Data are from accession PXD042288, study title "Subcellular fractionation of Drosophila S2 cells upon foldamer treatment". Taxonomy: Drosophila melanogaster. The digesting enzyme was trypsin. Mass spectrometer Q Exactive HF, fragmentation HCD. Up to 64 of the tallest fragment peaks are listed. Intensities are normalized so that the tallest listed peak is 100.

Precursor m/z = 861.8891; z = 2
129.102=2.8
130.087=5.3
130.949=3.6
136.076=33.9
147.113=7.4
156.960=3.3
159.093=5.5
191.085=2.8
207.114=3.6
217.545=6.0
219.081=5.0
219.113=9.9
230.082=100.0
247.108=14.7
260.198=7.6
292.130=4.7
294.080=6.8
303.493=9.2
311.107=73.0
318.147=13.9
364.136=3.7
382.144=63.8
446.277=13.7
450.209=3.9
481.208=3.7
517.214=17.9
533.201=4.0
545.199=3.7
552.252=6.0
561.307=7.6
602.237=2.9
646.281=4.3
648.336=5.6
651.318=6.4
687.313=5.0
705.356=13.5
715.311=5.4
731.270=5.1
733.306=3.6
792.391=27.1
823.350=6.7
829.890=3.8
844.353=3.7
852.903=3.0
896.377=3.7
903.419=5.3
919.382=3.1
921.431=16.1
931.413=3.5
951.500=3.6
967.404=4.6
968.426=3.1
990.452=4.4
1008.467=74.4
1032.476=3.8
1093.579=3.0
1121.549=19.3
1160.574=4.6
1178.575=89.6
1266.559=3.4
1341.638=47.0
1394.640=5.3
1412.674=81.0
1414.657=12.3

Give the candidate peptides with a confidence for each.
YM[+15.9949]AYGLSESGSDWIK (confident, 99%)

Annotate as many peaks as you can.
y1 = 147.113, y2 = 260.198, y3 = 446.277, y4 = 561.307, y5 = 648.336, y6 = 705.356, y7 = 792.391, y8 = 921.431, y9 = 1008.467, y10 = 1121.549, y11 = 1178.575, y12 = 1341.638, y13 = 1412.674, b2 = 311.107, b3 = 382.144, b6 = 715.311, y1-H2O = 129.102, y1-NH3 = 130.087, y8-H2O = 903.419, y9-H2O = 990.452, y11-H2O = 1160.574, b2-CH4SO = 247.108, b3-CH4SO = 318.147, b3-H2O = 364.136, b4-CH4SO = 481.208, b6-CH4SO = 651.318, parent-CH4SO(2+) = 829.890, int M[+15.9949]A-CO = 191.085, int M[+15.9949]A = 219.081, int AYG = 292.130, immonium Y = 136.076, immonium W = 159.093

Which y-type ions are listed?
y1, y2, y3, y4, y5, y6, y7, y8, y9, y10, y11, y12 and y13.

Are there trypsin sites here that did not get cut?
Missed sites: 0.

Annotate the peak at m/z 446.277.
At m/z 446.277 the ion is y3, which denotes the last 3 residues (WIK), charge 1+.

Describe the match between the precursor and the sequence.
m/z (calc) = 861.8876; error = +1.7 ppm.